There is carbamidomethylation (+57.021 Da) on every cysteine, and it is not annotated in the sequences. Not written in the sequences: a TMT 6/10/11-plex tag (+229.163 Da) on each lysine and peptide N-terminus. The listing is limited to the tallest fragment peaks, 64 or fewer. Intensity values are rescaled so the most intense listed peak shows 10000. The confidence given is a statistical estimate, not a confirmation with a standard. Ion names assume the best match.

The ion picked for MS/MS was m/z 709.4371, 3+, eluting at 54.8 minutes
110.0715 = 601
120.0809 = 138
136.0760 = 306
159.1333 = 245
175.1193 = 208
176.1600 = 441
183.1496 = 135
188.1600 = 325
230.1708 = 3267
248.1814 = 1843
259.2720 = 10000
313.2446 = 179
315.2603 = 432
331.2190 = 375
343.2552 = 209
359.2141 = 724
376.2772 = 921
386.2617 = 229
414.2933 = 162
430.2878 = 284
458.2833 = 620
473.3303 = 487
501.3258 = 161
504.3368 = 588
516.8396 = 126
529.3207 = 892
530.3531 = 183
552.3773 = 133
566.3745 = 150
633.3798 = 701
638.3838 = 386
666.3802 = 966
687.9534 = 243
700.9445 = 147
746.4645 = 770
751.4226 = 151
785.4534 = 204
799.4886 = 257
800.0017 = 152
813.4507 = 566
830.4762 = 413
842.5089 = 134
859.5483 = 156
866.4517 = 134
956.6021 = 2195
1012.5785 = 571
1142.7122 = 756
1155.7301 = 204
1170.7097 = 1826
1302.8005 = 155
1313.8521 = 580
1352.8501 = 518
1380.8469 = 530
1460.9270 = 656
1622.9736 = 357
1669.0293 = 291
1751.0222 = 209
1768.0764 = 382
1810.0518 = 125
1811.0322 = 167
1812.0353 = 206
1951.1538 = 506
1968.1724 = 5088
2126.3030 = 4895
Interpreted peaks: imm(H) = 110.0715; imm(F) = 120.0809; intact tag = 230.1708; a1+ = 331.2190; b1+ = 359.2141; y1+ = 376.2772; a2+ = 430.2878; b2+ = 458.2833; a3+ = 501.3258; y2+ = 504.3368; b3+ = 529.3207; y3+ = 633.3798; a4+ = 638.3838; b4+ = 666.3802; y4+ = 746.4645; a5+ = 785.4534; b5+ = 813.4507; y5+ = 859.5483; y6+ = 956.6021; a6+ = 1142.7122; b6+ = 1170.7097; y7+ = 1313.8521; a8+ = 1352.8501; b8+ = 1380.8469; y8+ = 1460.9270; b10+ = 1622.9736; y10+ = 1669.0293; b11+ = 1751.0222; parent+ = 2126.3030
Best hit: EVAHFKPIIEQK
Confidence: firm
PTMs: only the fixed ones; Precursor error: +1.3 ppm; Intensity explained: 50%; Cleavages seen: 11 of 11; Protein match: Argininosuccinate synthase (argG, O34347); Protein positions: 295-306; Organism: Bacillus subtilis; Measured neutral mass: 2125.289 Da

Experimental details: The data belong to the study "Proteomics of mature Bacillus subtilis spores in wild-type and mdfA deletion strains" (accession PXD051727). The biological source of the sample is Bacillus subtilis PY79. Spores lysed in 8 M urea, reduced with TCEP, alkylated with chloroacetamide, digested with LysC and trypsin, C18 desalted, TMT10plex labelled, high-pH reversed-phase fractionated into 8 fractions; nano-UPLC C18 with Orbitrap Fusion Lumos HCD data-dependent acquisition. Experimental condition: strain: PY79; material: mature spores; extract: high pH reversed-phase peptide fraction; fraction: 6. Peptides were produced with trypsin as the protease.